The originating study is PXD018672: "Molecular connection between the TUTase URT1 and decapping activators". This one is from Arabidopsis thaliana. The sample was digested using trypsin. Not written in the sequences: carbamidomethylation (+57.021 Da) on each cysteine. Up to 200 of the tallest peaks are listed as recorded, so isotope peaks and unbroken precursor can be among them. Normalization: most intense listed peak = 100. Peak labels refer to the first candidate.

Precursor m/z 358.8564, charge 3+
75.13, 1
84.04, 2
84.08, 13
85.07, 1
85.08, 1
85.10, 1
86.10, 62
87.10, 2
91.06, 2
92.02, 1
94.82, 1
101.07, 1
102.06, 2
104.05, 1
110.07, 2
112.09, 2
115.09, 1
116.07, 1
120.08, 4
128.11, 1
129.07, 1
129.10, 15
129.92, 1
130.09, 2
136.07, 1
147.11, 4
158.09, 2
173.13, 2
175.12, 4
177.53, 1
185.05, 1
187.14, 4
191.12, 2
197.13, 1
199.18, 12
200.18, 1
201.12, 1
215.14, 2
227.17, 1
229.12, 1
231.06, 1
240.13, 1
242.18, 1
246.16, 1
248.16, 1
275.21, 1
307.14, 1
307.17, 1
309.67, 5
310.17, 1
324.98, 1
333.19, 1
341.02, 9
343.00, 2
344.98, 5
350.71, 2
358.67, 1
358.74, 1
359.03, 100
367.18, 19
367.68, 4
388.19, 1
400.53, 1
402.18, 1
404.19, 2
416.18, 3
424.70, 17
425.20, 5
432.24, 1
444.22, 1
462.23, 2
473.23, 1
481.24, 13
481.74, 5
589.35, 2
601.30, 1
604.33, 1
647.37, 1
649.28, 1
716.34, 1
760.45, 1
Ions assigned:
| m/z | ion |
|---|---|
| 175.12 | y1 |
| 333.19 | y3 |
| 462.23 | y4 |
| 309.67 | y5^2 |
| 367.18 | y6^2 |
| 424.70 | y7^2 |
| 481.24 | y8^2 |
| 227.17 | b2 |
| 307.17 | b5^2 |
| 158.09 | y1-NH3 |
| 444.22 | y4-H2O |
| 601.30 | y5-NH3 |
| 416.18 | y7-NH3^2 |
| 199.18 | a2 |
| 201.12 | int(IN(+0.98)-CO) |
| 229.12 | int(IN(+0.98)) |
| 231.06 | int(N(+0.98)D) |
| 84.04 | E-H2O immonium |
| 86.10 | L/I immonium |
| 102.06 | E immonium |
| 112.09 | R-NH3 immonium |
| 87.10 | L/I immonium M+1 |
| 200.18 | a2 M+1 |
| 310.17 | y5^2 M+1 |
| 367.68 | y6^2 M+1 |
| 425.20 | y7^2 M+1 |
| 481.74 | y8^2 M+1 |
First choice: IIN(+0.98)DRETGR, 99%
Mods: deamidation on N3; Formula: C43H75N15O17; Monoisotopic mass: 1073.5465 Da; Precursor error: +0.8 ppm; Explained intensity: 46%; Backbone bonds with an ion: 7 of 8; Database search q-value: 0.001; Neutral mass: 1073.547 Da